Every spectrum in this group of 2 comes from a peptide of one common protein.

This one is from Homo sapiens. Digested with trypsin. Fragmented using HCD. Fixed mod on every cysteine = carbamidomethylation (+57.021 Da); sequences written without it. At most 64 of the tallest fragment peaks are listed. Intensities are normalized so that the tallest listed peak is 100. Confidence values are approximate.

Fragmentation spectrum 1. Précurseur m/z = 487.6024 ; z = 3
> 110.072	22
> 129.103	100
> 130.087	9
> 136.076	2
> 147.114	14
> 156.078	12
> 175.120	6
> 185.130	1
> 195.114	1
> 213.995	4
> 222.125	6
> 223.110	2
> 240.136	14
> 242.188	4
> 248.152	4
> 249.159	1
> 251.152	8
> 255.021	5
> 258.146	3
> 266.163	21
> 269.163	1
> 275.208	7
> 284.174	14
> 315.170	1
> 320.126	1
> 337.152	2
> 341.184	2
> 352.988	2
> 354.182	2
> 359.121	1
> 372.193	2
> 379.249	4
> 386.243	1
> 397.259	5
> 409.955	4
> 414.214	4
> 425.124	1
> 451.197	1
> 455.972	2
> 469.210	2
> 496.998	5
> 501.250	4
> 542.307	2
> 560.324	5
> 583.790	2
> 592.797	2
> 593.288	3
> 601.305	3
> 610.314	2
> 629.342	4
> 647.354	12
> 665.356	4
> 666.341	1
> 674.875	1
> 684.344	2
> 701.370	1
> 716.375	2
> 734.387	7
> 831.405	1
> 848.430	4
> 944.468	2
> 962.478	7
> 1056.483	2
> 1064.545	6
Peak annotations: 147.114 -> y1, 284.174 -> y2, 397.259 -> y3, 560.324 -> y4, 647.354 -> y5, 734.387 -> y6, 848.430 -> y7, 962.478 -> y8, 610.314 -> y10²⁺, 242.188 -> b2, 1064.545 -> b9, 129.103 -> y1-H2O, 130.087 -> y1-NH3, 266.163 -> y2-H2O, 379.249 -> y3-H2O, 629.342 -> y5-H2O, 716.375 -> y6-H2O, 831.405 -> y7-NH3, 944.468 -> y8-H2O, 601.305 -> y10-H2O²⁺, 665.356 -> y11-H2O²⁺, 354.182 -> int. EKN-H2O, 372.193 -> int. EKN, 386.243 -> int. KEK, 414.214 -> int. YIH, 501.250 -> int. SYIH, 110.072 -> imm(H), 136.076 -> imm(Y)
Best match: IKEKNNSSYIHK
Estimated probability: 99%
Other contenders: n/a

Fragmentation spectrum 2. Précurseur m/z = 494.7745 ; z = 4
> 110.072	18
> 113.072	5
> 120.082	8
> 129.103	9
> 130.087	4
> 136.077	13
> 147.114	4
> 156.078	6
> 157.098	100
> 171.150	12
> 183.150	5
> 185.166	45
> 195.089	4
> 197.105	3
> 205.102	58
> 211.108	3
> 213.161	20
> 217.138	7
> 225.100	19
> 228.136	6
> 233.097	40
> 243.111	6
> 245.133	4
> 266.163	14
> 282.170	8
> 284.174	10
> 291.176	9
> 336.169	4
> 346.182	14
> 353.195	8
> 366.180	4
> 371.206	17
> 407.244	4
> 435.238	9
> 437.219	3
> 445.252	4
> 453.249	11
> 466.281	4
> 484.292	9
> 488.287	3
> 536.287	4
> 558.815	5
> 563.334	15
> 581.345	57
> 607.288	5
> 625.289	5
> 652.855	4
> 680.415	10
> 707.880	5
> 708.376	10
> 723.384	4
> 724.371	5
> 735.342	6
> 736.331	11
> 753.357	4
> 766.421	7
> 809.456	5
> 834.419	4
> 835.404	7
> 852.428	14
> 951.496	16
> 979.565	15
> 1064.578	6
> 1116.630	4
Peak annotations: 147.114 -> y1, 284.174 -> y2, 371.206 -> y3, 484.292 -> y4, 581.345 -> y5, 291.176 -> y5²⁺, 680.415 -> y6, 809.456 -> y7, 979.565 -> y9, 1116.630 -> y10, 558.815 -> y10²⁺, 652.855 -> y12²⁺, 233.097 -> b2, 346.182 -> b3, 129.103 -> y1-H2O, 130.087 -> y1-NH3, 266.163 -> y2-H2O, 353.195 -> y3-H2O, 466.281 -> y4-H2O, 563.334 -> y5-H2O, 282.170 -> y5-H2O²⁺, 205.102 -> a2, 195.089 -> int. HG, 197.105 -> int. SH-CO, 217.138 -> int. ML-CO, 225.100 -> int. SH, 245.133 -> int. ML, 435.238 -> int. PLSH, 437.219 -> int. HGLE, 110.072 -> imm(H)
Best match: TMLAVRSTHGLEVPLSHK
Estimated probability: 98%
Other contenders: n/a

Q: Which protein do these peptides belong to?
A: tRNA wybutosine-synthesizing protein 3 homolog (TYW3, Q6IPR3).

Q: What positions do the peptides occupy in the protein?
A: TMLAVRSTHGLEVPLSHK (140-157), IKEKNNSSYIHK (208-219).

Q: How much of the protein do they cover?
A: Residues covered: 30; residues in the protein: 259; coverage: 12%.